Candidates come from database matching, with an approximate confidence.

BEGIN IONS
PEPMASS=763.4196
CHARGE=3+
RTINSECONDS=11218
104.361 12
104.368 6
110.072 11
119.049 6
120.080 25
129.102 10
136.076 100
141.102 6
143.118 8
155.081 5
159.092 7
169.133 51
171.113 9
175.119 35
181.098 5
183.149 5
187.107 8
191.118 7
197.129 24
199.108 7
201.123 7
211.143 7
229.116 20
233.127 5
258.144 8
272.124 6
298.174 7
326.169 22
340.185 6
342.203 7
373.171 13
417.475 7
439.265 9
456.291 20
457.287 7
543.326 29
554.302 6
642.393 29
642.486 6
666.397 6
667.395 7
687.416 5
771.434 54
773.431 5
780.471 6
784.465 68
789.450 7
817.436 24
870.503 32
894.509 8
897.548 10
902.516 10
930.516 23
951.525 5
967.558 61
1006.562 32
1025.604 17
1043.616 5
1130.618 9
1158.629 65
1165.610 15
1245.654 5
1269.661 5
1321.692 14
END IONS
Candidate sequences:
1. LWRPTYIIDYPVEVSPLAR - 0.99
PTMs: none; Formula: C109H166N26O28; Backbone bonds with an ion: 11 of 18; Organism: Bordetella bronchiseptica; Residues the ladder does not order: L1-Y6, P16-A18
Labelled peaks:
* 136.076 = Imm-Y
* 1158.629 = b9
* 967.558 = y9
* 771.434 = y7
* 169.133 = int(PV-CO)
* 175.119 = y1
* 870.503 = y8
* 543.326 = y5
* 642.393 = y6
* 817.436 = b6
* 197.129 = int(PV)
* 930.516 = b7
* 326.169 = int(PVE)
* 456.291 = y4
* 1321.692 = b10
* 1130.618 = y10
* 439.265 = y4-NH3
* 171.113 = int(PT-CO)
* 187.107 = int(VS)
* 342.203 = int(IID)
* 159.092 = Imm-W
* 199.108 = int(PT)
* 298.174 = int(SPL)
* 211.143 = int(PL)
* 181.098 = int(PT-H2O)
* 183.149 = int(PL-CO)
* 1245.654 = y11

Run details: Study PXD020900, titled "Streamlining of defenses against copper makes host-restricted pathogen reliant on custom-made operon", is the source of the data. Species: Bordetella bronchiseptica. Experimental condition: material: cells; medium: Stainer-Scholte medium. The protease used was trypsin. Instrument: Q Exactive.